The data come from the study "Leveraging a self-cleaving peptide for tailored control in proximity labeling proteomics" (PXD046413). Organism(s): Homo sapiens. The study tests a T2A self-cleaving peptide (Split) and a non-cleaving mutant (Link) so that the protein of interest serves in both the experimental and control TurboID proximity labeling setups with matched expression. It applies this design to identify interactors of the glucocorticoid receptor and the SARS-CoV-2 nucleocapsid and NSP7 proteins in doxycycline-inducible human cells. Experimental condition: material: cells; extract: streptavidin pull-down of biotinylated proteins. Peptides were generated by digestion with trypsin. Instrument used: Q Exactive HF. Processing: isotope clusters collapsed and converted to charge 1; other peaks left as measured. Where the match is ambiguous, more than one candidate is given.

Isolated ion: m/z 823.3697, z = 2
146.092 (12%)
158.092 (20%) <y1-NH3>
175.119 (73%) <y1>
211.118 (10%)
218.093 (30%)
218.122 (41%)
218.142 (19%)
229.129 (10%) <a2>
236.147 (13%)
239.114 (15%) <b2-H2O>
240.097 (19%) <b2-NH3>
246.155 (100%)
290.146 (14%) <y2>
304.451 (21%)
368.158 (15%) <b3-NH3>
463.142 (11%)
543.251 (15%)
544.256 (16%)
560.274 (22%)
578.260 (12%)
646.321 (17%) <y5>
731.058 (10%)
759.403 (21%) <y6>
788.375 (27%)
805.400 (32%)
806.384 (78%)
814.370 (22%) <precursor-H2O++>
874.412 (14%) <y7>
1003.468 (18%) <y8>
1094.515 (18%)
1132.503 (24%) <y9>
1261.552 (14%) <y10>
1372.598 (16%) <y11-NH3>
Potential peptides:
  QQQEEEDLNLEDR | 0.99
PTMs: none | Elemental formula: C65H104N20O30 | Error: +1.3 ppm | Matched intensity: 39% | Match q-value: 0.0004 | Protein match: G patch domain-containing protein 4 (GPATCH4, Q5T3I0) | Location: 340-352 | Stretches of unproven order: N9-E11